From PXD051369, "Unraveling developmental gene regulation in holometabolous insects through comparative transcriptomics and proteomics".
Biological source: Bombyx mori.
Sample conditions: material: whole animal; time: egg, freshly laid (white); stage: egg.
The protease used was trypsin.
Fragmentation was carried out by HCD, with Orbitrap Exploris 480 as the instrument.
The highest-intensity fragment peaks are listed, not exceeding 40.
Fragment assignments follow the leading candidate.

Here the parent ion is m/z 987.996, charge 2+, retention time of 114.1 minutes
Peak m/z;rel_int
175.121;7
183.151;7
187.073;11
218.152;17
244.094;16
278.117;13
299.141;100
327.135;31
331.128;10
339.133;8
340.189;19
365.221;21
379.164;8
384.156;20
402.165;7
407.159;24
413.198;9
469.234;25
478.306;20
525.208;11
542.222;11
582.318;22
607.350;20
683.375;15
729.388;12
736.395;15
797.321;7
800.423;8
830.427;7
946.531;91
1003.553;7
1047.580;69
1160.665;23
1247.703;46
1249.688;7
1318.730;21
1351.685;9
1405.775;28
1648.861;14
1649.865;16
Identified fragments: 299.141 (a2), 946.531 (y8), 1047.580 (y9), 1247.703 (y11), 327.135 (b2), 1405.775 (y13), 469.234 (internal PLEE), 407.159 (internal YGGE), 1160.665 (y10), 582.318 (internal PLEEL), 365.221 (y3), 1318.730 (y12), 478.306 (y4), 607.350 (y5), 384.156 (b3), 340.189 (internal PLE), 218.152 (y2), 244.094 (internal GGE), 1649.865 (y16 isotope), 736.395 (y6), 1648.861 (y16), 278.117 (internal YGG), 729.388 (internal PLEELF), 187.073 (internal GE), 331.128 (internal GGES), 797.321 (b8-18)
Proposed peptides:
* YYGGESASITPLEELFAK (almost certain)
Mods: none
Molecular formula: C91H135N19O30
Calculated monoisotopic mass: 1973.9622 Da
Species: Bombyx mori
Order not fixed by the main ion series: G4-E5, P11-L12, A17-K18